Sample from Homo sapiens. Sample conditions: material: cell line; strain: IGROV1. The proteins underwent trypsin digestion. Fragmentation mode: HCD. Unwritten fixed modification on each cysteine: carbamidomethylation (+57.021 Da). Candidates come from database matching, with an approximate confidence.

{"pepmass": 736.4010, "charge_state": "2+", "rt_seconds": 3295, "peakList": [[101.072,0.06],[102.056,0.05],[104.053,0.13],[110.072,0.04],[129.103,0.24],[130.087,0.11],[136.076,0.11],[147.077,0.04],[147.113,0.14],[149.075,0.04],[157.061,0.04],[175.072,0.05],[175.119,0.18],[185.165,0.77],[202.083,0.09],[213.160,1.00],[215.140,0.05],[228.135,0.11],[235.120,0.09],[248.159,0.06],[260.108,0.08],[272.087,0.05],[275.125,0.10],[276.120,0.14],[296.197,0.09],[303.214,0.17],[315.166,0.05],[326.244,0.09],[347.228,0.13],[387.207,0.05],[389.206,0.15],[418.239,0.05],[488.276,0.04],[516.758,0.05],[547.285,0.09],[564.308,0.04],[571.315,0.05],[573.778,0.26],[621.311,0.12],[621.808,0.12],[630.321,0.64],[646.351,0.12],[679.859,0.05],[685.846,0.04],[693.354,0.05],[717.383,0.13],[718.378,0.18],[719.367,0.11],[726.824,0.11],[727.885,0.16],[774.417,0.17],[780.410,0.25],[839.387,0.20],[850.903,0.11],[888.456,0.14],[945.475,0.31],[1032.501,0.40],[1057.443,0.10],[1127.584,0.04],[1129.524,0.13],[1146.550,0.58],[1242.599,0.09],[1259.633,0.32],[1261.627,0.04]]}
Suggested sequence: LVINSGNGAVEDRK, 0.99
Modifications: none | Molecular formula: C61H106N20O22 | Calculated mass: 1470.7791 Da | Precursor mass error: +5.7 ppm | Source protein: CD44 antigen (CD44, P16070) | Protein positions: 682-695 | Taxon: Homo sapiens | Observed mass: 1470.787 Da | Order not shown by the fragments: none
Fragment matches: 102.056 -> imm. E | 129.103 -> y1-H2O | 130.087 -> y1-NH3 | 147.113 -> y1 | 185.165 -> a2 | 202.083 -> int(NS) | 213.160 -> b2 | 228.135 -> int(IN) | 303.214 -> y2 | 315.166 -> int(INS) | 326.244 -> b3 | 418.239 -> y3 | 516.758 -> y10^2+ | 547.285 -> y4 | 573.778 -> y11^2+ | 621.311 -> y12-H2O^2+ | 621.808 -> y12-NH3^2+ | 630.321 -> y12^2+ | 646.351 -> y5 | 679.859 -> y13^2+ | 717.383 -> y6 | 727.885 -> precursor-NH3^2+ | 774.417 -> y7 | 888.456 -> y8 | 945.475 -> y9 | 1032.501 -> y10 | 1129.524 -> y11-NH3 | 1146.550 -> y11 | 1242.599 -> y12-NH3 | 1259.633 -> y12